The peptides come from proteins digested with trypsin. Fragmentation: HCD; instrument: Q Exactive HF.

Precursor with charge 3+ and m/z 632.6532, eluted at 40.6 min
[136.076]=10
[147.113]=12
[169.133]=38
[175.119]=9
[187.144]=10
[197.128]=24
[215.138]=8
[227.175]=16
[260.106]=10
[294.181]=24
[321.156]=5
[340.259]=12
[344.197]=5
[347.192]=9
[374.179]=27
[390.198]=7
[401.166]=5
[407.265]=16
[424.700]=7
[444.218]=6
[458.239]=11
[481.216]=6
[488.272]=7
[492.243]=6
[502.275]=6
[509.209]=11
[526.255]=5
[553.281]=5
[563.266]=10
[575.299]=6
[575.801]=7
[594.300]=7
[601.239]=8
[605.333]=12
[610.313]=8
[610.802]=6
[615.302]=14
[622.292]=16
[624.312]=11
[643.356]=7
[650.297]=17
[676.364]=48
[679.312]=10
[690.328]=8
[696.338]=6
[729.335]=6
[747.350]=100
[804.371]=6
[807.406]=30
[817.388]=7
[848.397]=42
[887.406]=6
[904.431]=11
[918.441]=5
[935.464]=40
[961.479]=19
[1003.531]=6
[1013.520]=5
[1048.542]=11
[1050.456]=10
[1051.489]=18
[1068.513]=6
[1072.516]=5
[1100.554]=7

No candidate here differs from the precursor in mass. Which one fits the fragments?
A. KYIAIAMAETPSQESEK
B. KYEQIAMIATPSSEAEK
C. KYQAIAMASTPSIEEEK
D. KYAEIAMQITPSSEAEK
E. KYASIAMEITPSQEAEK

It is D, KYAEIAMQITPSSEAEK.

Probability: 99%
Identified fragments: 147.113 -> y1 | 347.192 -> y3 | 563.266 -> y5 | 650.297 -> y6 | 747.350 -> y7 | 374.179 -> y7 2+ | 848.397 -> y8 | 424.700 -> y8 2+ | 961.479 -> y9 | 492.243 -> b4 | 605.333 -> b5 | 676.364 -> b6 | 807.406 -> b7 | 935.464 -> b8 | 1048.542 -> b9 | 575.299 -> b10 2+ | 729.335 -> y7-H2O | 1072.516 -> y10-NH3 | 918.441 -> b8-NH3 | 187.144 -> int(IT-CO) | 197.128 -> int(IT-H2O) | 215.138 -> int(IT) | 260.106 -> int(MQ) | 401.166 -> int(PSSE) | 136.076 -> imm. Y | 575.801 -> b10 2+ 13C